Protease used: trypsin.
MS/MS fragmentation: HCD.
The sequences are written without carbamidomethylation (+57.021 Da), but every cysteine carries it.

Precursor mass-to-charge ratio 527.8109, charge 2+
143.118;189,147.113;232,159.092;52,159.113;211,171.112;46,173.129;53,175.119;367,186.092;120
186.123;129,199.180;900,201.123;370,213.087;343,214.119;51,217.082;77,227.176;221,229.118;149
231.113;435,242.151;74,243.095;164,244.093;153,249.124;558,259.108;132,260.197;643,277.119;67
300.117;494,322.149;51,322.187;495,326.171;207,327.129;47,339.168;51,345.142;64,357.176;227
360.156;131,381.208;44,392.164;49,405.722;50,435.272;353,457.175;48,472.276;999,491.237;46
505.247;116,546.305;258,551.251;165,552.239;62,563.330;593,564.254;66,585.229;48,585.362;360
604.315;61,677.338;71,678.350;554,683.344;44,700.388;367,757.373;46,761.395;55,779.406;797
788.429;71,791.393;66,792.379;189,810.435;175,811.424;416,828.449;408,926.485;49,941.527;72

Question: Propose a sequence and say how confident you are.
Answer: LLQDLPDLK (confidence 99%)

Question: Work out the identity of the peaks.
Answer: 147.11 -> y1; 199.18 -> a2; 227.18 -> b2; 260.20 -> y2; 326.17 -> internal DLP; 357.18 -> internal LQD; 405.72 -> y7-18(2+); 472.28 -> y4; 585.36 -> y5; 700.39 -> y6; 810.44 -> y7-18; 811.42 -> y7-17; 828.45 -> y7; 941.53 -> y8